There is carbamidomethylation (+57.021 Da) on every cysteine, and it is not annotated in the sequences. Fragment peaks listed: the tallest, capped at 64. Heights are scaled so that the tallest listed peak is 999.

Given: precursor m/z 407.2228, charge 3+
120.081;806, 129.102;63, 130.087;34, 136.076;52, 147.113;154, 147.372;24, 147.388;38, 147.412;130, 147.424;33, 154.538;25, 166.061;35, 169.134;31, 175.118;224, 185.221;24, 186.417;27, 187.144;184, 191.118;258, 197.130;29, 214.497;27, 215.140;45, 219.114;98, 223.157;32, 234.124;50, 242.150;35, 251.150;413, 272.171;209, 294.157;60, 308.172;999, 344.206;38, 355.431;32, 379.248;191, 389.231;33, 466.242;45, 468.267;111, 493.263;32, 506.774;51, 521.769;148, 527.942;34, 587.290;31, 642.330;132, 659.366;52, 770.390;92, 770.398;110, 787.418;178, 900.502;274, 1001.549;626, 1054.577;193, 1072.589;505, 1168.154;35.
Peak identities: 175.12: y1+ | 659.37: y6+ | 787.42: y7+ | 900.50: y8+ | 1001.55: y9+ | 1072.59: y10+ | 219.11: b2+ | 468.27: y4-NH3+ | 642.33: y6-NH3+ | 770.39: y7-NH3+ | 1054.58: y10-H2O+ | 191.12: a2+ | 187.14: internal-TL-CO | 197.13: internal-TL-H2O | 215.14: internal-TL | 242.15: internal-LQ | 120.08: immonium F
Assignment: FATLQSSPGRR (0.99)
Modifications: none
Monoisotopic mass: 1218.6469 Da
Mass error: -0.3 ppm
Intensity explained: 54%
Bonds covered: 6 of 10
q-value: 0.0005
Neutral mass: 1218.647 Da
Stretches of unproven order: S6-R10

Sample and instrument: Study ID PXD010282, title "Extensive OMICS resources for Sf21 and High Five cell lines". The study's record names Spodoptera frugiperda and Trichoplusia ni. Digestion: trypsin. Fragments with a clear isotope pattern were recalculated as singly charged ions.